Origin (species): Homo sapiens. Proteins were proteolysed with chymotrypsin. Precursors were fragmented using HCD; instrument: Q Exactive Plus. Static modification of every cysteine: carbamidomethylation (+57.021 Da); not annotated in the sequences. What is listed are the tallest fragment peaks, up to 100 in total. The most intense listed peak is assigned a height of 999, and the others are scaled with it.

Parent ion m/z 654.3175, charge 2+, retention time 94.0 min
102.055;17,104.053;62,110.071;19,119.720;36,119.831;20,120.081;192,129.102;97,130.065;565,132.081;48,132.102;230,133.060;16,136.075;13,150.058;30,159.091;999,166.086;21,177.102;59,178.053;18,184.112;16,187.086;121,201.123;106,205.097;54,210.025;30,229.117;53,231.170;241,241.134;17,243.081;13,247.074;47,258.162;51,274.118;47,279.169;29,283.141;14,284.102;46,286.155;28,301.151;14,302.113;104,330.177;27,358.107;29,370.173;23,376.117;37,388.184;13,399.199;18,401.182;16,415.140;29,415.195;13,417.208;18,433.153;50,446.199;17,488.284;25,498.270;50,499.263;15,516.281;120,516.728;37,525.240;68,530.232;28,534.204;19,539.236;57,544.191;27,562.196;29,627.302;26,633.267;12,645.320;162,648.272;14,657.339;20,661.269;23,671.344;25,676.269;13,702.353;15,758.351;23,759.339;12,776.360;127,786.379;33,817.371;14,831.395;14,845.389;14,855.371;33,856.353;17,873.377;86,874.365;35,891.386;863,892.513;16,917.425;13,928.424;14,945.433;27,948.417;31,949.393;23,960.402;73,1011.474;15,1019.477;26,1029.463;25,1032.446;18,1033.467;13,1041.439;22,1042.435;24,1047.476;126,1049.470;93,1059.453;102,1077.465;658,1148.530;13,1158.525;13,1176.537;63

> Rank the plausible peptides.
KSNSVEMDWVL (confident)

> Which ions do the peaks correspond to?
y1 at 132.10, y2 at 231.17, b3 at 330.18, b4 at 417.21, b5 at 516.28, b6 at 645.32, b7 at 776.36, b8 at 891.39, b8++ at 446.20, b9 at 1077.47, b9++ at 539.24, b10 at 1176.54, b4-H2O at 399.20, b5-H2O at 498.27, b7-H2O at 758.35, b7-NH3 at 759.34, b8-H2O at 873.38, b8-NH3 at 874.37, b9-H2O at 1059.45, b9-H2O++ at 530.23, b10-H2O at 1158.53, a5 at 488.28, a9 at 1049.47, int(VE-CO) at 201.12, int(VE) at 229.12, int(MD) at 247.07, int(WV-CO) at 258.16, int(DW-CO) at 274.12, int(NSV-H2O) at 283.14, int(WV) at 286.16, int(NSV) at 301.15, int(DW) at 302.11, int(EMD-H2O) at 358.11, int(EMD) at 376.12, int(SNSV) at 388.18, int(DWV) at 401.18, int(MDW) at 433.15, int(EMDW) at 562.20, E immonium at 102.06, M immonium at 104.05, W immonium at 159.09

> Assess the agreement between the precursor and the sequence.
The calculated value is m/z 654.3186, and the resulting error is -1.8 ppm.

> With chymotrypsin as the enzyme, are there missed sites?
1, C-terminal to W9.

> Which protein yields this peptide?
Heterogeneous nuclear ribonucleoprotein H2 (HNRNPH2, P55795), residues 87 to 97.